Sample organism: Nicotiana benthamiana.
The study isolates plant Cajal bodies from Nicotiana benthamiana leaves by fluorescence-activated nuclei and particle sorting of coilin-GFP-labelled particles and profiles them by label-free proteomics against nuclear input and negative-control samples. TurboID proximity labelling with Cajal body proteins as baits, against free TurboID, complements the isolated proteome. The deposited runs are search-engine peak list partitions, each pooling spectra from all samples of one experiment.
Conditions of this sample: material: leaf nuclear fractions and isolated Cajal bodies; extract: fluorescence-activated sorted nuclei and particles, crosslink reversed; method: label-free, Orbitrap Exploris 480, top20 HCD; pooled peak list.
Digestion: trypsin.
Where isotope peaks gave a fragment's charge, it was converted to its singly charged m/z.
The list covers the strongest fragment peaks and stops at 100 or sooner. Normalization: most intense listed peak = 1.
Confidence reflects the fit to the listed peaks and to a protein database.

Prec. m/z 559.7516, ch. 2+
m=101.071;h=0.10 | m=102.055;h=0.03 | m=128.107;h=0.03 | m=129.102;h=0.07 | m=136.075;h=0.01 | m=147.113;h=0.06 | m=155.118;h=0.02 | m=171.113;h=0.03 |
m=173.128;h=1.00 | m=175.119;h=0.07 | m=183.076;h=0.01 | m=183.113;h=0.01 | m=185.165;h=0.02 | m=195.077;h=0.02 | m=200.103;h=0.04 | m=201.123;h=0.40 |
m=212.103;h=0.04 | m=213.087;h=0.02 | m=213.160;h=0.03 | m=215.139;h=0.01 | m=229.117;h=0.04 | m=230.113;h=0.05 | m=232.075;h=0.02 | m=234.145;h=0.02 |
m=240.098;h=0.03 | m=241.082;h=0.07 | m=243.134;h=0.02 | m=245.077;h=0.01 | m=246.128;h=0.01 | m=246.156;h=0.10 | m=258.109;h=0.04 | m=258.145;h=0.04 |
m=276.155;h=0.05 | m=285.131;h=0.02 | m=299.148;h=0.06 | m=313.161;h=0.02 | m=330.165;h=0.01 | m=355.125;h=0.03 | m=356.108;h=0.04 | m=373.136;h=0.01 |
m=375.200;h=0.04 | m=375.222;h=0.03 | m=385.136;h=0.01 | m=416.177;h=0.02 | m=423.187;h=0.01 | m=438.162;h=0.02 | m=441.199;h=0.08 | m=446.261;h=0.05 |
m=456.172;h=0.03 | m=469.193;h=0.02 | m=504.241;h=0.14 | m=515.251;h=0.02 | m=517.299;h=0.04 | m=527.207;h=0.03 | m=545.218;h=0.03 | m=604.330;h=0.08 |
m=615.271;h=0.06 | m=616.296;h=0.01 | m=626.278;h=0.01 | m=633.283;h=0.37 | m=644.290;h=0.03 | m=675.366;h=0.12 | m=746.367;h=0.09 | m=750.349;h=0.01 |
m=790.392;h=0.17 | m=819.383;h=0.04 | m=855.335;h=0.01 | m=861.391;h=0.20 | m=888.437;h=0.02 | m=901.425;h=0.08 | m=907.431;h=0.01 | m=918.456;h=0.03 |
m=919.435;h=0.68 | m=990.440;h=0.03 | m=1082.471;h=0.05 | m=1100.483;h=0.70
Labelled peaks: y1 = 175.119; y2 = 246.156; y3 = 375.200; y4 = 504.241; y5 = 633.283; y6 = 746.367; y7 = 861.391; y8 = 990.440; b2 = 258.109; b3 = 373.136; b2-H2O = 240.098; b2-NH3 = 241.082; b3-H2O = 355.125; b3-NH3 = 356.108; b4-NH3 = 469.193; b7-H2O = 855.335; a1 = 101.071; a2 = 230.113; Imm-E = 102.055
Assignment: QEDIEEEAR (confidence 0.99)
Formula: C44H71N13O21 | Monoisotopic mass: 1117.4887 Da | Precursor mass error: -0.1 ppm | Bond coverage: 8 of 8 | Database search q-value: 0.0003 | Measured neutral mass: 1117.489 Da | Stretches of unproven order: none